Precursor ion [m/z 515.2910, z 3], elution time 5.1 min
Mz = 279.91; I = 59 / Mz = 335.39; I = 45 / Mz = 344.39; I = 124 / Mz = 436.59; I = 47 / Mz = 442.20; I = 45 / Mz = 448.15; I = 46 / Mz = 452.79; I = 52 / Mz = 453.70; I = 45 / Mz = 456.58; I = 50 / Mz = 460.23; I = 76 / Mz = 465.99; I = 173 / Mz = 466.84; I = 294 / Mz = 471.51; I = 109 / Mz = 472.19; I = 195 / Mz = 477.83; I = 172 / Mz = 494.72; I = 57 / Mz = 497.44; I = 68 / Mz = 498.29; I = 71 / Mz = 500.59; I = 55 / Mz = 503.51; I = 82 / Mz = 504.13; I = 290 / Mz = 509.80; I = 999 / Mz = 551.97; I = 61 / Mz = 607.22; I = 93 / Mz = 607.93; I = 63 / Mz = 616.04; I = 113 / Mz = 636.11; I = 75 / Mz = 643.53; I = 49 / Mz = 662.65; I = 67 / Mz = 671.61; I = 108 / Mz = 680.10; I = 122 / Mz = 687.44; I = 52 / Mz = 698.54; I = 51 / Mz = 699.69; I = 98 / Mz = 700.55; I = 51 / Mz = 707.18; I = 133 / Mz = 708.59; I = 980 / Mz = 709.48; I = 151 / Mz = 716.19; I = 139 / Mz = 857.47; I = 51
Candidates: {"KGKQANTEERKAAL": 0.99}
Modified residues: none; Chemical formula: C64H114N22O22; Monoisotopic mass: 1542.8478 Da; Precursor mass error: +2.2 ppm; Share of listed intensity explained: 33%; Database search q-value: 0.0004; Neutral mass: 1542.851 Da
Peak assignments: 708.59 is y13++, 707.18 is b13++, 344.39 is y6++, 680.10 is y12++, 616.04 is y11++, 671.61 is b12++, 636.11 is b11++, 551.97 is y10++, 687.44 is y6, 857.47 is b8, 442.20 is b4

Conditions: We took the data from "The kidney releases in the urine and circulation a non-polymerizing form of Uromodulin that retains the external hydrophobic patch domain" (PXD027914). The sample comes from Homo sapiens. Experimental condition: method: Orbitrap Fusion Lumos, chymotrypsin digest, CID. Digested with chymotrypsin. Spectra were acquired by CID fragmentation. MS2 resolution: low (0.5 m/z tolerance).